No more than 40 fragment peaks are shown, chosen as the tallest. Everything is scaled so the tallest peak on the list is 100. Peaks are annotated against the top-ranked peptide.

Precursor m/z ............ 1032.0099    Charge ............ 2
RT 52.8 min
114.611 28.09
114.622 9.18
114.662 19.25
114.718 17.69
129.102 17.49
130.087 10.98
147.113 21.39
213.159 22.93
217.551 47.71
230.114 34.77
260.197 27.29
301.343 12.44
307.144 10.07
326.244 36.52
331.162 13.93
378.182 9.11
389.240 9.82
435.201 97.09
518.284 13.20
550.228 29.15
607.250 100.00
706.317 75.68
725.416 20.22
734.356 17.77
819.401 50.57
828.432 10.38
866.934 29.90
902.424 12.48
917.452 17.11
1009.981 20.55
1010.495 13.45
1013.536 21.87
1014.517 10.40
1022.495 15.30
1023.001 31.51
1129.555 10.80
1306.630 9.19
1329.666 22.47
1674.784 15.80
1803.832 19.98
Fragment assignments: 147.113 is y1, 260.197 is y2, 389.240 is y3, 518.284 is y4, 734.356 is y6, 866.934 is y15 2+, 917.452 is y16 2+, 230.114 is b2, 331.162 is b3, 1129.555 is b10, 1329.666 is b12, 1674.784 is b15, 1803.832 is b16, 902.424 is b16 2+, 129.102 is y1-H2O, 130.087 is y1-NH3, 1023.001 is precursor-H2O 2+
Candidate: TQTPSETRDISISEEEIK (0.90)
Modified residues: none; Chemical formula: C85H143N23O36; Error: -0.7 ppm; Bond coverage: 8 of 17; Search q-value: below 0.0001; Protein's organism: Mus musculus; Order not shown by the fragments: T1-Q2, P4-I10, S11-I12, S13-E14

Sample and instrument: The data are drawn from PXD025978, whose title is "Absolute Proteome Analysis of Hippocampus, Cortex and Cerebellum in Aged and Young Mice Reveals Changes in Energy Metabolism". The sample was taken from Mus musculus. Experimental condition: strain: C57BL/10J; extract: SDS lysate, MED FASP LysC and trypsin digest. Proteins were subjected to digestion with trypsin. Tandem mass spectra were obtained on Q Exactive HF by means of HCD fragmentation.